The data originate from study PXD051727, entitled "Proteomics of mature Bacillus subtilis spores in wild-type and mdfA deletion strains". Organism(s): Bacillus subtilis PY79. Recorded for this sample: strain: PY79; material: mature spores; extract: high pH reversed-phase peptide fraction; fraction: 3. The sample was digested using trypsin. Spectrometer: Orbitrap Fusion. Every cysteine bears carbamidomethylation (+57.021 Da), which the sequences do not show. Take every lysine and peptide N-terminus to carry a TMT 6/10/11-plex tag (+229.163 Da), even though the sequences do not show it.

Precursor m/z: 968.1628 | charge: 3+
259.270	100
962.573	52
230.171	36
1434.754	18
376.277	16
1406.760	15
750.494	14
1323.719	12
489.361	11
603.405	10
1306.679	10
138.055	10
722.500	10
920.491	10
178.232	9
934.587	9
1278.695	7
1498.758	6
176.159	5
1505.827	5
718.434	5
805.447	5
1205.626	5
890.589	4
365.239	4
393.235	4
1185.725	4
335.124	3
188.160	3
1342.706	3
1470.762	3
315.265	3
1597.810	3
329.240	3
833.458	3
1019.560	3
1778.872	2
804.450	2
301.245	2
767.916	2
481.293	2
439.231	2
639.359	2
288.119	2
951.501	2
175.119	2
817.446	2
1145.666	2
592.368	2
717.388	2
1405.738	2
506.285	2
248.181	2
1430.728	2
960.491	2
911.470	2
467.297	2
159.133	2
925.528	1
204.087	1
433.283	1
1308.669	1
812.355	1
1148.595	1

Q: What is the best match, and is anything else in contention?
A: YKPNM(+15.99)TCQVTGEVSDDNLK
ID confidence: 90%

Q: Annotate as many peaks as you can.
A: whole tag (230.171) | internal-TGE (288.119) | a1 (365.239) | y1 (376.277) | b1 (393.235) | y2 (489.361) | y3 (603.405) | y4 (718.434) | a2 (722.500) | b2 (750.494) | y5 (833.458) | y6 (920.491) | y7 (1019.560) | y8 (1148.595) | y9 (1205.626) | y10 (1306.679) | y11 (1405.738)

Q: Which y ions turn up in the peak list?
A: y1, y2, y3, y4, y5, y6, y7, y8, y9, y10 and y11.

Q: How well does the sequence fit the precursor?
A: The m/z calculates to 968.1680, so the error is -5.3 ppm.

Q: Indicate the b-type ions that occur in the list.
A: b1 and b2.

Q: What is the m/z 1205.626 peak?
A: The identity of the m/z 1205.626 peak is y9: the last 9 residues (GEVSDDNLK), charge 1+.